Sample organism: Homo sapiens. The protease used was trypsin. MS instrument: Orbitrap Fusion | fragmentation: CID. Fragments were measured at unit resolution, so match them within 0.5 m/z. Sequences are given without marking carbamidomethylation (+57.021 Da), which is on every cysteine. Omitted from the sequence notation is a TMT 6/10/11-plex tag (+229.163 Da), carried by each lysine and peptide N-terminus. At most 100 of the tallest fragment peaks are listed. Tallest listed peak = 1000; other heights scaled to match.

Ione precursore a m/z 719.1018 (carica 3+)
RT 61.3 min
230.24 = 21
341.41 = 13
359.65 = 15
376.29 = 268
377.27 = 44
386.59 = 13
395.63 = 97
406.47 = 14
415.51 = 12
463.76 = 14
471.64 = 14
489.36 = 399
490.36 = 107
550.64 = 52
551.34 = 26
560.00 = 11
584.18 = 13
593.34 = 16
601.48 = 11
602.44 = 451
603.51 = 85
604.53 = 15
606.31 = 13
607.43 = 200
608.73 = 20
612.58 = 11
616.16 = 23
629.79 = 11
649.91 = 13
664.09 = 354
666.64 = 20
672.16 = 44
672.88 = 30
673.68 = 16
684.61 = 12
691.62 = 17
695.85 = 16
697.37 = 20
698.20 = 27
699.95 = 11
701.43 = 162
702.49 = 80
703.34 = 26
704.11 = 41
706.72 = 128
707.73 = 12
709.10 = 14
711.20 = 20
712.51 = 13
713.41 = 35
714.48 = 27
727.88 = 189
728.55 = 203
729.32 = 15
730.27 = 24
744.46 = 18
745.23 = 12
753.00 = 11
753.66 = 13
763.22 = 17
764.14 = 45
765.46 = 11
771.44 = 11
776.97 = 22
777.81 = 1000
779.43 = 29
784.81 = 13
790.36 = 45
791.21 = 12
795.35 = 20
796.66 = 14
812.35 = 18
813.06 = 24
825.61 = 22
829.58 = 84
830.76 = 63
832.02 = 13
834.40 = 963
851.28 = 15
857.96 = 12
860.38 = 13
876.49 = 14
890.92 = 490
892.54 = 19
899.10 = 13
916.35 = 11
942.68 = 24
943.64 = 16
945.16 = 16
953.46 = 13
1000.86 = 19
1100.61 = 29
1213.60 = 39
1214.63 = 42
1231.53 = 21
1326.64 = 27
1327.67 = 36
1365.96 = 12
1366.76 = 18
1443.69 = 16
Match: RTTSDYFLLQVLLK, secure, 99%
PTMs: only the fixed ones
Chemical formula: C95[13C]8H169N21[15N]2O26
Error: +0.8 ppm
Bonds covered: 8 of 13
Protein match: SUMO-activating enzyme subunit 1 (SAE1, Q9UBE0)
Protein positions: 235-248
Protein's organism: Homo sapiens
Ions assigned:
- y1+, 376.29
- y2+, 489.36
- y3+, 602.44
- y4+, 701.43
- y5+, 829.58
- y6+, 942.68
- b5+, 790.36
- b5++, 395.63
- b7+, 1100.61
- b8+, 1213.60
- b8++, 607.43
- b9+, 1326.64
- b9++, 664.09
- b10++, 727.88
- b11++, 777.81
- b12++, 834.40
- b13++, 890.92
- prec-H2O+++, 713.41
- y1+ isotope, 377.27
- y2+ isotope, 490.36
- y3+ isotope, 603.51
- y4+ isotope, 702.49
- b5+ isotope, 791.21
- y6+ isotope, 943.64